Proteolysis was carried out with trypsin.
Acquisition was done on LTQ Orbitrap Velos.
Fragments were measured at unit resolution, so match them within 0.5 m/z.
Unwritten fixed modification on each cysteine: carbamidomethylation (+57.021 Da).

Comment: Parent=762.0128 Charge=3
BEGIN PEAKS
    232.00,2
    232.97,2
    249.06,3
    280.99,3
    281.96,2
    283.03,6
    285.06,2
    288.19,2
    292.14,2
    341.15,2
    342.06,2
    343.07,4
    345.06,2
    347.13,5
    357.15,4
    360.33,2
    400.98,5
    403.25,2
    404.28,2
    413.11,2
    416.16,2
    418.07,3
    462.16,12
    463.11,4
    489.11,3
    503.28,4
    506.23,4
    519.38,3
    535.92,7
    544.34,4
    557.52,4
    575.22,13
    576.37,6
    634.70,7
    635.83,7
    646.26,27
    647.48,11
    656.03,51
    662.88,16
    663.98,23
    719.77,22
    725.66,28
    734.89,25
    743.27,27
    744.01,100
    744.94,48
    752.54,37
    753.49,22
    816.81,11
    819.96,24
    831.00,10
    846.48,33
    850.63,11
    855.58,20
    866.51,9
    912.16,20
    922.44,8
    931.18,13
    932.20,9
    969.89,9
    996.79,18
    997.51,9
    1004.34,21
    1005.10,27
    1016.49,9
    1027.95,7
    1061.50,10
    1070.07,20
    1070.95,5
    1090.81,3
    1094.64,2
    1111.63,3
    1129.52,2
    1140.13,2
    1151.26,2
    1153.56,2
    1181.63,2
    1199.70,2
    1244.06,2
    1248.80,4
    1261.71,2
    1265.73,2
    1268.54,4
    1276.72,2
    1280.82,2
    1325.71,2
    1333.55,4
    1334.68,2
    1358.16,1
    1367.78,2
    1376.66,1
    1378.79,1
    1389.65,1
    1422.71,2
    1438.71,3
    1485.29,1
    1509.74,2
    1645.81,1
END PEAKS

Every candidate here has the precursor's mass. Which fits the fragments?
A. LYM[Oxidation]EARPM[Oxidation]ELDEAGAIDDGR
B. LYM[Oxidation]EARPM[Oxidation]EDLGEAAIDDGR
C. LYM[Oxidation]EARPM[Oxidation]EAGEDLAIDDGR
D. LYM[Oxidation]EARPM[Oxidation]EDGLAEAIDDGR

Candidate D. Number of matched b and y ions: 16 for A, 22 for B, 16 for C and 25 for D.

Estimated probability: 0.99
Matched peaks: a2 249.06, y3 347.13, y4 462.16, y4 isotope 463.11, y5 575.22, y5 isotope 576.37, b10++ 634.70, y6 646.26, b12++ 719.77, y14-H2O++ 744.01, y14++ 752.54, b14++ 819.96, y15++ 831.00, y8 846.48, b15++ 855.58, y16++ 866.51, b16++ 912.16, y17++ 931.18, b17++ 969.89, y18++ 1004.34, y10 1016.49, b9 1153.56, b10 1268.54, b11 1325.71, b12 1438.71, b13 1509.74